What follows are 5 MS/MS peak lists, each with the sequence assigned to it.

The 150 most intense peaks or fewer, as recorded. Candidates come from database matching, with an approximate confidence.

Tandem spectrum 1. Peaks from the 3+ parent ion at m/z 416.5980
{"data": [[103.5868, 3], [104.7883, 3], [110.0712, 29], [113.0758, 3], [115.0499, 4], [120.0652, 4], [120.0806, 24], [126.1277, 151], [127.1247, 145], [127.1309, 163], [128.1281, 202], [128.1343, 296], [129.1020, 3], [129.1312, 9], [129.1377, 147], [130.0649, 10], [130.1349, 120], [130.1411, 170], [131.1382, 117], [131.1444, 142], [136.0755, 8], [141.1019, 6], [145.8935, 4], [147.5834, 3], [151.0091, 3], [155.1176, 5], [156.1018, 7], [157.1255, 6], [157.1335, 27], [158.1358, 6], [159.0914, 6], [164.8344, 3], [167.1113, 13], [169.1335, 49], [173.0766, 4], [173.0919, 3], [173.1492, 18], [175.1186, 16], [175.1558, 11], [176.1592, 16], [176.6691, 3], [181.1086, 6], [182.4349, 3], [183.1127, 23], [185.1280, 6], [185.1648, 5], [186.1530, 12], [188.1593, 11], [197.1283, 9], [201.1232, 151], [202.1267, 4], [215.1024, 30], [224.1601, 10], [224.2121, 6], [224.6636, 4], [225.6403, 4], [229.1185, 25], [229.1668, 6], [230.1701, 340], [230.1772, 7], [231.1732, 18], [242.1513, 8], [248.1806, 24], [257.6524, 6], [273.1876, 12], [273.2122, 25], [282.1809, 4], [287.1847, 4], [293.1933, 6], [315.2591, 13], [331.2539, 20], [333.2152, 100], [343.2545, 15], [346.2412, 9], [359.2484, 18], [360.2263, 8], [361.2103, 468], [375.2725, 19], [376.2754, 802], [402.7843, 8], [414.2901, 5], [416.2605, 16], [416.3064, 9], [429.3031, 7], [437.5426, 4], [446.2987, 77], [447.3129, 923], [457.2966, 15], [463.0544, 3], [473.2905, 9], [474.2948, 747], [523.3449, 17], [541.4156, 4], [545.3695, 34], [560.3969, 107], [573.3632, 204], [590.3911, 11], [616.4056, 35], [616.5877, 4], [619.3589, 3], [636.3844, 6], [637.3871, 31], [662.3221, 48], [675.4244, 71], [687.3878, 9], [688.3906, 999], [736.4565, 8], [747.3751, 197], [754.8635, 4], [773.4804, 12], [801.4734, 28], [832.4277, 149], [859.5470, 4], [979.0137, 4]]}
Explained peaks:
| m/z | ion |
|---|---|
| 376.2754 | y1 |
| 447.3129 | y2 |
| 224.1601 | y2^2 |
| 560.3969 | y3 |
| 675.4244 | y4 |
| 361.2103 | b1 |
| 474.2948 | b2 |
| 573.3632 | b3 |
| 688.3906 | b4 |
| 801.4734 | b5 |
| 359.2484 | y1-17 |
| 429.3031 | y2-18 |
| 333.2152 | a1 |
| 446.2987 | a2 |
| 545.3695 | a3 |
| 773.4804 | a5 |
| 157.1335 | internal LA-28 |
| 185.1280 | internal LA |
| 201.1232 | internal DL-28 |
| 215.1024 | internal VD |
| 229.1185 | internal DL |
| 230.1701 | tag ion |
| 126.1277 | reporter ion |
| 127.1247 | reporter ion |
| 127.1309 | reporter ion |
| 128.1281 | reporter ion |
| 128.1343 | reporter ion |
| 129.1312 | reporter ion |
| 129.1377 | reporter ion |
| 130.1349 | reporter ion |
| 130.1411 | reporter ion |
| 131.1382 | reporter ion |
| 131.1444 | reporter ion |
| 158.1358 | internal LA-28+i |
| 202.1267 | internal DL-28+i |
| 224.6636 | y2^2+i |
| 231.1732 | tag ion+i |
Call: (tmt)-MLVDLAK(tmt)
How sure: very high
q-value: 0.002

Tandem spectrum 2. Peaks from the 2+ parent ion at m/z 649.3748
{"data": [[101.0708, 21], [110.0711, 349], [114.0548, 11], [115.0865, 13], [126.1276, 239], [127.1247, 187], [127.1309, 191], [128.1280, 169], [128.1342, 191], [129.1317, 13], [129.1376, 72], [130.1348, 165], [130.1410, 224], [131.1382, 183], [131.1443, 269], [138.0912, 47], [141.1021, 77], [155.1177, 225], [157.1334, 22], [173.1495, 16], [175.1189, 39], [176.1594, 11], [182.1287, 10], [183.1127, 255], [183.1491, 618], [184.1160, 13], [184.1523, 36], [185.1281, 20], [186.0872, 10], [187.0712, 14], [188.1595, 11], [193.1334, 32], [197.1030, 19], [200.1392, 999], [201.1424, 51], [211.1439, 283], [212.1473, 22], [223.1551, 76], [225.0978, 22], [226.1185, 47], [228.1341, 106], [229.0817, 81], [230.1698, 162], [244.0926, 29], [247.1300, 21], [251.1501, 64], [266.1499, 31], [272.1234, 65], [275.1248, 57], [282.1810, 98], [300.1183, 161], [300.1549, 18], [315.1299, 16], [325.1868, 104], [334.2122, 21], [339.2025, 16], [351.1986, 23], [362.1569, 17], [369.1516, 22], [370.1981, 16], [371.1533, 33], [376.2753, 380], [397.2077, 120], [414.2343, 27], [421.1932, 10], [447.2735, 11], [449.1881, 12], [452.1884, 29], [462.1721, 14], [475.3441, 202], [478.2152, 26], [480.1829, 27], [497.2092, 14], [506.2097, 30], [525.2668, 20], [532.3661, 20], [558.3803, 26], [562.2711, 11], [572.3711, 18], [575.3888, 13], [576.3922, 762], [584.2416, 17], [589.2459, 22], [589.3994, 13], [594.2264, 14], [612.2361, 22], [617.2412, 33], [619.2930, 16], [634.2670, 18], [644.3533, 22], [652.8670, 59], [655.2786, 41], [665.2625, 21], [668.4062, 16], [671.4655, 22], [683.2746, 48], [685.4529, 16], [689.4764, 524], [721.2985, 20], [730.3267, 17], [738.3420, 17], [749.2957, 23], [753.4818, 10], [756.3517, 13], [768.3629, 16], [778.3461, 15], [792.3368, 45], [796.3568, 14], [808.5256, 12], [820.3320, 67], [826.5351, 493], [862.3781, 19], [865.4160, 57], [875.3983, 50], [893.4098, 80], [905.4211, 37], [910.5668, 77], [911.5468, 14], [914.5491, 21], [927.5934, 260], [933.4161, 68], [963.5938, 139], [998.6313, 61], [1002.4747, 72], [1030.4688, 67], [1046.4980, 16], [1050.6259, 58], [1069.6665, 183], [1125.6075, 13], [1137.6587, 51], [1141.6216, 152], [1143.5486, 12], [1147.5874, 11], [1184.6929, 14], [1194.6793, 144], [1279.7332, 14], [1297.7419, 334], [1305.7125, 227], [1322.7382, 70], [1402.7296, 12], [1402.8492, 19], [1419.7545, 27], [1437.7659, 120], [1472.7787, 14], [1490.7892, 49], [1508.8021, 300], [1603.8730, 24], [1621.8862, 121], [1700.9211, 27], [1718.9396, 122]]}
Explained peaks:
| m/z | ion |
|---|---|
| 175.1189 | y1 |
| 589.3994 | y3 |
| 927.5934 | y6 |
| 998.6313 | y7 |
| 1069.6665 | y8 |
| 1184.6929 | y9 |
| 114.0548 | b1 |
| 229.0817 | b2 |
| 300.1183 | b3 |
| 371.1533 | b4 |
| 572.3711 | y3-17 |
| 685.4529 | y4-17 |
| 910.5668 | y6-17 |
| 272.1234 | a3 |
| 1297.7419 | p |
| 101.0708 | imm Q |
| 230.1698 | tag ion |
| 126.1276 | reporter ion |
| 127.1247 | reporter ion |
| 127.1309 | reporter ion |
| 128.1280 | reporter ion |
| 128.1342 | reporter ion |
| 129.1317 | reporter ion |
| 129.1376 | reporter ion |
| 130.1348 | reporter ion |
| 130.1410 | reporter ion |
| 131.1382 | reporter ion |
| 131.1443 | reporter ion |
Call: (ac)-ADAAPQLGK(tmt)R
How sure: high
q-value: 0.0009

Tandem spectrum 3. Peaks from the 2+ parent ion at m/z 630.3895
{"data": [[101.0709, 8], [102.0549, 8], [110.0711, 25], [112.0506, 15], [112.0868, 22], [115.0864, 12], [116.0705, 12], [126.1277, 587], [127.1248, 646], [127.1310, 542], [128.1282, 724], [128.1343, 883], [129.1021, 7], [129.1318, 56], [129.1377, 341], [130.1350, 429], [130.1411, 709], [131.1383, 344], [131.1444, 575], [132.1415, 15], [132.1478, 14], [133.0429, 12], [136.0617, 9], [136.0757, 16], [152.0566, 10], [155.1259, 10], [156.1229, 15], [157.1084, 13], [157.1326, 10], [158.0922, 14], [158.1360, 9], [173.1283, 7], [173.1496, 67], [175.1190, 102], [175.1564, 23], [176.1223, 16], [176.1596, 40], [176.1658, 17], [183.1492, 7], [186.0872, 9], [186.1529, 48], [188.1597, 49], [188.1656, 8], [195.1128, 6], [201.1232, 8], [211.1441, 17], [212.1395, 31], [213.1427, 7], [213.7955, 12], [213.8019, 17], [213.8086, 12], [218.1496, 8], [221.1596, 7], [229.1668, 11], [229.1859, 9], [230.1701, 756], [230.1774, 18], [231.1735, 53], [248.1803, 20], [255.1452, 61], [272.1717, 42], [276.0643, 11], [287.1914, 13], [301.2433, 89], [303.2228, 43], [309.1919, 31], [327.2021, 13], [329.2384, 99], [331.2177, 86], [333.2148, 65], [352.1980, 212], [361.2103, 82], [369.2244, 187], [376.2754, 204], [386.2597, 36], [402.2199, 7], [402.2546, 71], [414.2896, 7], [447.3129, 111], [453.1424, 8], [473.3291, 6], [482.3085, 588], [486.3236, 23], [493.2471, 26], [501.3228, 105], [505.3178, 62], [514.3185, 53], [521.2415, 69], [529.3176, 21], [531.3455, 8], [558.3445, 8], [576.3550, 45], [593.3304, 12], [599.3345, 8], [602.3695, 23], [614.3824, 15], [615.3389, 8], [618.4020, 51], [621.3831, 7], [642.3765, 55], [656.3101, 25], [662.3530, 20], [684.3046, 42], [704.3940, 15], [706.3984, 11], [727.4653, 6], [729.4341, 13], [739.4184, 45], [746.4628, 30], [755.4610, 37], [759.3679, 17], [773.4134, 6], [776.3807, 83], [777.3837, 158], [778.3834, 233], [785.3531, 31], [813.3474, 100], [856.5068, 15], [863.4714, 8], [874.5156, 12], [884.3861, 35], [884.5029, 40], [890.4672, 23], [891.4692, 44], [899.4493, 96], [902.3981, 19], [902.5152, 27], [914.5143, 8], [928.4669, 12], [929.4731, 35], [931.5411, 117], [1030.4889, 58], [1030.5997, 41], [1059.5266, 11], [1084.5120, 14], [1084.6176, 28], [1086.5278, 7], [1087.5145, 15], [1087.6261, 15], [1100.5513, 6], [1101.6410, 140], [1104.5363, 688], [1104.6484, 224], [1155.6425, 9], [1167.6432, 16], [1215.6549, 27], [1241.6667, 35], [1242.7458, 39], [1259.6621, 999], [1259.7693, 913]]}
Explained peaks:
| m/z | ion |
|---|---|
| 376.2754 | y1 |
| 505.3178 | y2 |
| 618.4020 | y3 |
| 746.4628 | y4 |
| 874.5156 | y5 |
| 931.5411 | y6 |
| 329.2384 | b1 |
| 386.2597 | b2 |
| 514.3185 | b3 |
| 642.3765 | b4 |
| 755.4610 | b5 |
| 884.5029 | b6 |
| 729.4341 | y4-17 |
| 856.5068 | y5-18 |
| 914.5143 | y6-17 |
| 301.2433 | a1 |
| 486.3236 | a3 |
| 614.3824 | a4 |
| 727.4653 | a5 |
| 621.3831 | p-18^2 |
| 1259.7693 | p |
| 101.0709 | imm Q |
| 102.0549 | imm E |
| 230.1701 | tag ion |
| 126.1277 | reporter ion |
| 127.1248 | reporter ion |
| 127.1310 | reporter ion |
| 128.1282 | reporter ion |
| 128.1343 | reporter ion |
| 129.1318 | reporter ion |
| 129.1377 | reporter ion |
| 130.1350 | reporter ion |
| 130.1411 | reporter ion |
| 131.1383 | reporter ion |
| 131.1444 | reporter ion |
| 132.1415 | reporter ion+i |
| 132.1478 | reporter ion+i |
| 231.1735 | tag ion+i |
Call: (tmt)-VGQQLEK(tmt)
How sure: high
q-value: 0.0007

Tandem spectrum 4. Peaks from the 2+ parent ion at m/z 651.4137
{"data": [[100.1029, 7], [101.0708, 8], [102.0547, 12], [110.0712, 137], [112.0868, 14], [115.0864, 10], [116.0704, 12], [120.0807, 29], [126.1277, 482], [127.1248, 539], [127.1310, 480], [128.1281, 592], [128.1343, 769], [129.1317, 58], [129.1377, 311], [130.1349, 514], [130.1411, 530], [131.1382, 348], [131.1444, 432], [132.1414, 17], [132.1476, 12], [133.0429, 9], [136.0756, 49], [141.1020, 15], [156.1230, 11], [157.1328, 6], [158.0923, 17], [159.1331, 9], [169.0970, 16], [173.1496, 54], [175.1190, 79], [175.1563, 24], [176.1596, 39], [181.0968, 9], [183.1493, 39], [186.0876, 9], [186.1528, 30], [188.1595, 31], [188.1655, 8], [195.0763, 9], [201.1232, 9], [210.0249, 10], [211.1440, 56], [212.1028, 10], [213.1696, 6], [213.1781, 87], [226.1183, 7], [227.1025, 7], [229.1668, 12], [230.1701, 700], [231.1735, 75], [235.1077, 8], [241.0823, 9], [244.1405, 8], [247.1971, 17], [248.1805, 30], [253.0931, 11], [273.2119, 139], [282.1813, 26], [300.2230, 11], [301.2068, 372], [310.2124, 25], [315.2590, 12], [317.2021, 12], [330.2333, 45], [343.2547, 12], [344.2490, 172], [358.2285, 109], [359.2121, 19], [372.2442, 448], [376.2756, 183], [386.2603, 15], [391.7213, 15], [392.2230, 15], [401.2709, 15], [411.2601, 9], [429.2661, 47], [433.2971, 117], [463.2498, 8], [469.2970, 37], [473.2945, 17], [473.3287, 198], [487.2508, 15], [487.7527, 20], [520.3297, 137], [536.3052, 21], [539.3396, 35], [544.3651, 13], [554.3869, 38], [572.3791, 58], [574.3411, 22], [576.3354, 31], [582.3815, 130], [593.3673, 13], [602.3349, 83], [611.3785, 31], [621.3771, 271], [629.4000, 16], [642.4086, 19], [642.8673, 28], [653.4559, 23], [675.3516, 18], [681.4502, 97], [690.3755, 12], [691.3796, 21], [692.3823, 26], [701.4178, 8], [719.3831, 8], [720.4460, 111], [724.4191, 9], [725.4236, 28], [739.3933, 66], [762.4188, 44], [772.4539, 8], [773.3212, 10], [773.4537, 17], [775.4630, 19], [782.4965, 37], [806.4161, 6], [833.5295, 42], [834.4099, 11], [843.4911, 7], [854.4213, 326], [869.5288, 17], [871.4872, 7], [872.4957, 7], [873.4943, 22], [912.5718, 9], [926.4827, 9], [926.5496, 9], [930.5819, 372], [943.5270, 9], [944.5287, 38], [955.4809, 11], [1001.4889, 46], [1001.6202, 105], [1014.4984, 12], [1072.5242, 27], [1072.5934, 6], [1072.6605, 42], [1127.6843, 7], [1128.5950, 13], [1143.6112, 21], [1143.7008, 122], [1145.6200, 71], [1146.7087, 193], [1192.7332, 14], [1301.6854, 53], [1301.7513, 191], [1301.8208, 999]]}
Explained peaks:
| m/z | ion |
|---|---|
| 376.2756 | y1 |
| 433.2971 | y2 |
| 520.3297 | y3 |
| 621.3771 | y4 |
| 720.4460 | y5 |
| 833.5295 | y6 |
| 930.5819 | y7 |
| 1001.6202 | y8 |
| 301.2068 | b1 |
| 372.2442 | b2 |
| 469.2970 | b3 |
| 582.3815 | b4 |
| 681.4502 | b5 |
| 782.4965 | b6 |
| 869.5288 | b7 |
| 926.5496 | b8 |
| 912.5718 | y7-18 |
| 273.2119 | a1 |
| 344.2490 | a2 |
| 554.3869 | a4 |
| 653.4559 | a5 |
| 642.4086 | p-18^2 |
| 1301.8208 | p |
| 282.1813 | internal APL |
| 310.2124 | internal PLV |
| 411.2601 | internal PLVT |
| 230.1701 | tag ion |
| 126.1277 | reporter ion |
| 127.1248 | reporter ion |
| 127.1310 | reporter ion |
| 128.1281 | reporter ion |
| 128.1343 | reporter ion |
| 129.1317 | reporter ion |
| 129.1377 | reporter ion |
| 130.1349 | reporter ion |
| 130.1411 | reporter ion |
| 131.1382 | reporter ion |
| 131.1444 | reporter ion |
| 132.1414 | reporter ion+i |
| 132.1476 | reporter ion+i |
| 231.1735 | tag ion+i |
Call: (tmt)-AAPLVTSGK(tmt)
How sure: very high
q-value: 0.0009

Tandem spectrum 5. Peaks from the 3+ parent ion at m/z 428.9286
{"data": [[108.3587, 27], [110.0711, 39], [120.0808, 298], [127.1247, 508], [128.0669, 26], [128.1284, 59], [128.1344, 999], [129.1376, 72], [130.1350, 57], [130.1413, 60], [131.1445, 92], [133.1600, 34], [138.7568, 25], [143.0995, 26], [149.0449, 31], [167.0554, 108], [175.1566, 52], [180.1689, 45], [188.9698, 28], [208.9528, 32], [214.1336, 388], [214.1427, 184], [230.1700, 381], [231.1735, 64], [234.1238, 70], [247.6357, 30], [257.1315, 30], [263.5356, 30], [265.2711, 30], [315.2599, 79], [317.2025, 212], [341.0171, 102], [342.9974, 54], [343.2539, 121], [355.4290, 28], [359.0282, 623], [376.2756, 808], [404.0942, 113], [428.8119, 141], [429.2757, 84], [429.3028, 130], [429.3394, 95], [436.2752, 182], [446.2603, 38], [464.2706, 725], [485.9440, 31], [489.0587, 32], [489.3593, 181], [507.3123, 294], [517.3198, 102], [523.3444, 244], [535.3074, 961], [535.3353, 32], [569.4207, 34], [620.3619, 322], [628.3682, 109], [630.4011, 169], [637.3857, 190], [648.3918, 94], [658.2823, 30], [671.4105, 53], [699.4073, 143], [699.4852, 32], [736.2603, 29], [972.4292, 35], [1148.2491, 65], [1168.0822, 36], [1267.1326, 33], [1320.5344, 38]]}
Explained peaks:
| m/z | ion |
|---|---|
| 376.2756 | y1 |
| 523.3444 | y2 |
| 637.3857 | y3 |
| 317.2025 | b1 |
| 464.2706 | b2 |
| 535.3074 | b3 |
| 648.3918 | b4 |
| 620.3619 | y3-17 |
| 446.2603 | b2-18 |
| 436.2752 | a2 |
| 507.3123 | a3 |
| 120.0808 | imm F |
| 230.1700 | tag ion |
| 127.1247 | reporter ion |
| 128.1284 | reporter ion |
| 128.1344 | reporter ion |
| 129.1376 | reporter ion |
| 130.1350 | reporter ion |
| 130.1413 | reporter ion |
| 131.1445 | reporter ion |
| 231.1735 | tag ion+i |
Call: (tmt)-SFAINFK(tmt)
How sure: very high
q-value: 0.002

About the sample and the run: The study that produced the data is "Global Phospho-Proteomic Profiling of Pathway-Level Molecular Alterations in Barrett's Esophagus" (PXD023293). Source organism: Homo sapiens. Protease: trypsin. Mass spectrometer: Q Exactive HF-X. Peaks come from MaxQuant's processed lists, in which most multiply charged fragments are given as 1+.